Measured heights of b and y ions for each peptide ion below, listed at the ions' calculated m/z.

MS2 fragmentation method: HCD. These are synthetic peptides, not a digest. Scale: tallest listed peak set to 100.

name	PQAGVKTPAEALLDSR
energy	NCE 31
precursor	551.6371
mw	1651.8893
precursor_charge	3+
262.151: 100 <y2+>,
226.119: 54 <b2+>,
490.262: 53 <y4+>,
490.264: 53 <b10++>,
714.396: 52 <y14++>,
971.516: 43 <y9+>,
674.383: 38 <y6+>,
803.426: 37 <y7+>,
778.426: 36 <y15++>,
486.261: 35 <y9++>,
603.346: 33 <y5+>,
175.119: 33 <y1+>,
525.783: 28 <b11++>,
696.380: 25 <b14++>,
377.178: 21 <y3+>,
453.246: 21 <b5+>,
297.156: 20 <b3+>,
874.463: 19 <y8+>,
582.325: 16 <b12++>,
678.878: 9 <y13++>,
1072.563: 9 <y10+>,
341.698: 8 <b7++>,
425.743: 5 <b9++>

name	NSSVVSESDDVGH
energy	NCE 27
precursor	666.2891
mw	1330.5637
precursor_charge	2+
944.396: 100 <y9+>,
845.327: 87 <y8+>,
202.082: 38 <b2+>,
629.253: 30 <y6+>,
213.098: 21 <y2+>,
758.295: 19 <y7+>,
1043.464: 19 <y10+>,
1130.496: 19 <y11+>,
388.183: 18 <b4+>,
289.114: 13 <b3+>,
312.167: 12 <y3+>,
156.077: 10 <y1+>,
487.251: 7 <b5+>,
427.194: 6 <y4+>,
472.701: 5 <y9++>,
542.221: 4 <y5+>

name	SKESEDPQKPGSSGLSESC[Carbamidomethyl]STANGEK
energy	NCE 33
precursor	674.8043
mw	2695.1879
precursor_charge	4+
676.278: 100 <b6+>,
764.368: 69 <b15++>,
707.826: 67 <b14++>,
333.177: 53 <y3+>,
872.405: 43 <b17++>,
807.884: 39 <b16++>,
216.134: 30 <b2+>,
901.390: 25 <b8+>,
1029.485: 18 <b9+>,
345.177: 17 <b3+>,
561.251: 16 <b5+>,
915.921: 14 <b18++>,
147.113: 13 <y1+>,
538.925: 7 <b16+++>,
276.155: 7 <y2+>,
432.209: 6 <b4+>,
610.950: 6 <b18+++>,
679.315: 5 <b13++>,
898.410: 5 <y18++>,
670.293: 4 <y13++>,
995.937: 4 <b19++>,
338.643: 4 <b6++>,
635.799: 4 <b12++>,
1183.559: 4 <b11+>,
581.939: 2 <b17+++>,
599.276: 2 <y18+++>,
173.092: 2 <b3++>,
387.169: 2 <b7++>

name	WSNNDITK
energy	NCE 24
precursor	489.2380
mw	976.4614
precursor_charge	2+
791.389: 100 <y7+>,
704.357: 58 <y6+>,
248.160: 37 <y2+>,
147.113: 20 <y1+>,
274.119: 18 <b2+>,
590.314: 12 <y5+>,
361.245: 12 <y3+>,
476.271: 6 <y4+>,
617.231: 3 <b5+>,
730.315: 1 <b6+>,
388.162: 1 <b3+>,
352.682: 1 <y6++>,
502.204: 1 <b4+>,
396.198: 1 <y7++>

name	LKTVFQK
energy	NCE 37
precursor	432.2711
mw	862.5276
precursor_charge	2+
422.240: 100 <y3+>,
622.356: 74 <y5+>,
275.171: 39 <y2+>,
147.113: 36 <y1+>,
242.186: 26 <b2+>,
521.308: 24 <y4+>,
750.451: 18 <y6+>,
375.729: 7 <y6++>,
343.234: 7 <b3+>,
442.302: 2 <b4+>,
589.371: 1 <b5+>,
717.429: 1 <b6+>

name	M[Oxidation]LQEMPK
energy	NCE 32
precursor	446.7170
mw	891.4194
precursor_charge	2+
244.166: 100 <y2+>,
632.307: 38 <y5+>,
147.113: 28 <y1+>,
375.206: 20 <y3+>,
504.249: 19 <y4+>,
745.391: 19 <y6+>,
261.127: 12 <b2+>,
518.228: 9 <b4+>,
389.185: 6 <b3+>

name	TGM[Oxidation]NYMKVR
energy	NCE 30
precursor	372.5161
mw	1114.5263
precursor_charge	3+
533.323: 100 <y4+>,
810.429: 97 <y6+>,
402.282: 87 <y3+>,
175.119: 66 <y1+>,
696.386: 65 <y5+>,
274.187: 58 <y2+>,
507.747: 55 <y8++>,
405.718: 38 <y6++>,
479.236: 27 <y7++>,
159.076: 22 <b2+>,
348.697: 16 <y5++>,
306.112: 4 <b3+>,
267.165: 2 <y4++>,
420.155: 2 <b4+>

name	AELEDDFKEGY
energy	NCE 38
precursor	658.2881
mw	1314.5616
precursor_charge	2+
201.087: 100 <b2+>,
496.240: 33 <y4+>,
182.081: 18 <y1+>,
643.309: 15 <y5+>,
873.362: 11 <y7+>,
314.171: 10 <b3+>,
239.103: 8 <y2+>,
758.336: 7 <y6+>,
1002.405: 6 <y8+>,
368.145: 3 <y3+>,
1115.489: 2 <y9+>,
443.214: 1 <b4+>,
1077.474: 1 <b9+>,
673.268: 1 <b6+>

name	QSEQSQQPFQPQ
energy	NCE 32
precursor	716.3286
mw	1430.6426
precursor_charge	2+
244.129: 100 <y2+>,
147.076: 18 <y1+>,
816.348: 8 <b7+>,
616.309: 6 <y5+>,
688.290: 5 <b6+>,
345.140: 5 <b3+>,
216.098: 4 <b2+>,
473.199: 4 <b4+>,
560.231: 3 <b5+>,
1060.469: 2 <b9+>,
372.188: 2 <y3+>,
1188.528: 2 <b10+>,
744.367: 1 <y6+>,
913.401: 1 <b8+>,
519.256: 1 <y4+>

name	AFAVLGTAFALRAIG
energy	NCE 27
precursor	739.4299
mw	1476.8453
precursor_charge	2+
976.557: 100 <y10+>,
290.150: 76 <b3+>,
1089.641: 62 <y11+>,
389.218: 49 <b4+>,
747.451: 35 <y7+>,
219.113: 27 <b2+>,
919.536: 22 <y9+>,
502.302: 21 <b5+>,
818.488: 21 <y8+>,
416.262: 14 <y4+>,
600.383: 14 <y6+>,
1289.736: 12 <b13+>,
609.853: 11 <b12++>,
1188.710: 11 <y12+>,
529.346: 10 <y5+>,
645.372: 10 <b13++>,
559.324: 8 <b6+>,
1259.747: 7 <y13+>,
731.409: 6 <b8+>,
660.372: 5 <b7+>,
1218.699: 5 <b12+>,
189.123: 4 <y2+>,
545.324: 3 <y11++>,
878.477: 2 <b9+>,
949.514: 2 <b10+>,
260.160: 2 <y3+>,
630.377: 2 <y13++>

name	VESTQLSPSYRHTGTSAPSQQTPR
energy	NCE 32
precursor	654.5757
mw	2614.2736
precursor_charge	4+
813.421: 100 <y7+>,
229.118: 84 <b2+>,
407.214: 69 <y7++>,
935.961: 65 <y17++>,
716.369: 62 <y6+>,
979.477: 58 <y18++>,
501.278: 54 <y4+>,
629.337: 42 <y5+>,
272.172: 31 <y2+>,
175.119: 31 <y1+>,
971.490: 27 <y9+>,
373.219: 24 <y3+>,
1036.019: 24 <y19++>,
796.395: 17 <y22+++>,
884.458: 13 <y8+>,
316.150: 10 <b3+>,
745.373: 10 <b7+>,
887.435: 9 <y16++>,
743.868: 8 <b13++>,
545.257: 8 <b5+>,
843.919: 8 <y15++>,
442.733: 7 <y8++>,
822.902: 7 <b15++>,
866.418: 6 <b16++>,
496.248: 6 <b13+++>,
1129.560: 5 <y11+>,
693.344: 5 <b12++>,
624.310: 5 <y17+++>,
315.172: 4 <y5++>

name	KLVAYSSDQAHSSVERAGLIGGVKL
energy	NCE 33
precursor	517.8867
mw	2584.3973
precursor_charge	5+
473.308: 100 <y5+>,
412.292: 75 <b4+>,
667.345: 72 <b19+++>,
260.197: 69 <y2+>,
629.650: 43 <b18+++>,
575.355: 30 <b5+>,
671.024: 24 <y20+++>,
642.013: 22 <y19+++>,
341.255: 21 <b3+>,
237.158: 17 <y5++>,
416.287: 16 <y4+>,
879.942: 16 <b16++>,
132.102: 15 <y1+>,
613.002: 14 <y18+++>,
242.186: 14 <b2+>,
359.265: 12 <y3+>,
943.971: 12 <b18++>,
208.647: 12 <y4++>,
761.939: 10 <y15++>,
693.409: 10 <y14++>,
293.700: 6 <y6++>,
797.457: 5 <y16++>,
600.804: 5 <b11++>,
531.974: 5 <y16+++>,
508.295: 4 <y15+++>,
864.446: 3 <b8+>,
737.370: 3 <b14++>,
574.660: 3 <y17+++>,
586.392: 3 <y6+>,
649.893: 2 <y13++>,
1000.513: 2 <b19++>,
1063.542: 2 <b10+>,
725.378: 2 <y21+++>,
743.054: 2 <b22+++>,
180.136: 2 <y3++>,
610.643: 2 <b17+++>,
331.697: 2 <b6++>,
496.756: 1 <b9++>,
556.843: 1 <y11++>,
992.505: 1 <b9+>,
432.727: 1 <b8++>

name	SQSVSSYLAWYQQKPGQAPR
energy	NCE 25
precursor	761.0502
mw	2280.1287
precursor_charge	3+
940.476: 100 <y16++>,
1033.526: 100 <y18++>,
216.098: 73 <b2+>,
625.342: 36 <y6+>,
990.010: 31 <y17++>,
896.960: 28 <y15++>,
303.130: 23 <b3+>,
715.370: 21 <y12++>,
771.912: 18 <y13++>,
853.444: 17 <y14++>,
679.852: 15 <y11++>,
586.812: 7 <y10++>,
1172.617: 6 <y10+>,
175.119: 5 <y1+>,
753.437: 5 <y7+>,
272.172: 5 <y2+>,
402.198: 4 <b4+>,
881.495: 4 <y8+>,
343.209: 4 <y3+>,
489.230: 3 <b5+>